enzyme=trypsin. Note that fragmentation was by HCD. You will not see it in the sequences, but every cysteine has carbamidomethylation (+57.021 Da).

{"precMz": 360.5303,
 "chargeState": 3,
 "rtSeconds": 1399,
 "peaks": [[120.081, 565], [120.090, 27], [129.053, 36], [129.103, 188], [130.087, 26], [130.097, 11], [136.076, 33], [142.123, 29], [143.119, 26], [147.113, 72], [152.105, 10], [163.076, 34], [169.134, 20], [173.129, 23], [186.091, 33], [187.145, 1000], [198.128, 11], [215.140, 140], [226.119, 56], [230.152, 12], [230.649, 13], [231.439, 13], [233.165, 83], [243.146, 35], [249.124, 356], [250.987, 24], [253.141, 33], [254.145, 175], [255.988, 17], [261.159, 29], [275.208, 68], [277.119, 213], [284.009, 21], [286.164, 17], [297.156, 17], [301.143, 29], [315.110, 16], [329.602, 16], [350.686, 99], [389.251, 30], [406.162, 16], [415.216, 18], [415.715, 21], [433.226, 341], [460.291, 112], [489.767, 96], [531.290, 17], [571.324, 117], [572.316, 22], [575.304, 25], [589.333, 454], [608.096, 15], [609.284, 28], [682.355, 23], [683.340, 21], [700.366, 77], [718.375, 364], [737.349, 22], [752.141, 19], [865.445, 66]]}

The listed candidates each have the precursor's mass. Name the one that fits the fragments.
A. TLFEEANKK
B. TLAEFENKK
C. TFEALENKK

Select A (TLFEEANKK). Number of matched b and y ions: 11 for A, 8 for B and 5 for C.

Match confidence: 99%
Annotated peaks:
- 147.113: y1
- 275.208: y2
- 389.251: y3
- 460.291: y4
- 230.649: y4++
- 589.333: y5
- 718.375: y6
- 865.445: y7
- 433.226: y7++
- 489.767: y8++
- 215.140: b2
- 129.103: y1-H2O
- 130.087: y1-NH3
- 571.324: y5-H2O
- 286.164: y5-H2O++
- 700.366: y6-H2O
- 350.686: y6-H2O++
- 187.145: a2
- 233.165: internal-LF-CO
- 243.146: internal-NK
- 249.124: internal-FE-CO
- 261.159: internal-LF
- 277.119: internal-FE
- 406.162: internal-FEE
- 120.081: imm(F)